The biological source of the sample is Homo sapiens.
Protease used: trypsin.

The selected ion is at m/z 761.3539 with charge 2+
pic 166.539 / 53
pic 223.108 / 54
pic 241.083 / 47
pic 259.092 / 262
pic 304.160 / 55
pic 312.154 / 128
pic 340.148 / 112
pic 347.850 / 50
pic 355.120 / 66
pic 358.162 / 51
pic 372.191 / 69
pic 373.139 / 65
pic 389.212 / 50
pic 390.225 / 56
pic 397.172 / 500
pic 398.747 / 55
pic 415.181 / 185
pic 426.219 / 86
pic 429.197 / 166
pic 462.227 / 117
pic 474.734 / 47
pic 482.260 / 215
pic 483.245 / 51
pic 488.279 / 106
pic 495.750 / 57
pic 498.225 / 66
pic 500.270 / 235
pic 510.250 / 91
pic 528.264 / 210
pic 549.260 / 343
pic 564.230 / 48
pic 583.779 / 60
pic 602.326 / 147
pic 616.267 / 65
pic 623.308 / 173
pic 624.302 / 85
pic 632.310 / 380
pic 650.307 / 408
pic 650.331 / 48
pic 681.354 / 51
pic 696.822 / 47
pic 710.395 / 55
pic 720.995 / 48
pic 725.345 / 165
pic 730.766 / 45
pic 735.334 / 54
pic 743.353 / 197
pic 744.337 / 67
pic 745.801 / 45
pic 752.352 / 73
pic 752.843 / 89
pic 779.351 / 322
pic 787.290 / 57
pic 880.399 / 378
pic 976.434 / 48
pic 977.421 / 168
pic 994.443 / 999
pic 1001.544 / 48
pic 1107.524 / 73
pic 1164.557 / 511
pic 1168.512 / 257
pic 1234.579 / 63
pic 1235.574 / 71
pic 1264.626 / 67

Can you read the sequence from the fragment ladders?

With a charge of 2+, the precursor at m/z 761.3539 amounts to 1520.693 Da as a neutral molecule.

y series, read from the C-terminus, beginning at water plus a proton (19.018):
y2 304.160: +285.142 = a gap that fits E + R, or V + W (order open)
y4 462.227: +158.067 = a gap that fits A + S, or G + T (order open)
y5 549.260: +87.033 = S
y6 650.307: +101.047 = T
y7 779.351: +129.044 = E
y8 880.399: +101.048 = T
y9 994.443: +114.044 = N
y10 1107.524: +113.081 = L/I
Interval from the last y ion to the full peptide (MH+): 414.18 = a gap (residues unknown)

With a proton (1.007) as the starting point, the b ladder from the N-terminus reads:
b2 259.092: +258.085 = tentatively E + E
b3 358.162: +99.070 = V
b4 415.181: +57.019 = G
b5 528.264: +113.083 = L/I
b7 743.353: +215.089 = a gap that fits N + T, or Q + S (order open)

What the steps support is (258.085 Da)VGLNTETS(158.067 Da)(285.142 Da); they leave the rest open. L = Leu or Ile.

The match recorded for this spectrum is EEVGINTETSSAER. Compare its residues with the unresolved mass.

EE accounts for the 258.085 gap (calc. 258.085).
SA accounts for the 158.067 gap (calc. 158.069).
ER accounts for the 285.142 gap (calc. 285.144).
Peptide mass: 1520.695 Da (calculated).

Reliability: 99%
Labelled peaks: 241.083 b2-H2O | 259.092 b2 | 304.160 y2 | 340.148 b3-H2O | 358.162 b3 | 397.172 b4-H2O | 415.181 b4 | 462.227 y4 | 500.270 a5 | 510.250 b5-H2O | 528.264 b5 | 549.260 y5 | 623.308 y12-H2O^2 | 624.302 b6-H2O | 632.310 y12^2 | 650.307 y6 | 725.345 b7-H2O | 743.353 b7 | 752.352 precursor-H2O^2 | 752.843 precursor-NH3^2 | 779.351 y7 | 880.399 y8 | 976.434 y9-H2O | 977.421 y9-NH3 | 994.443 y9 | 1107.524 y10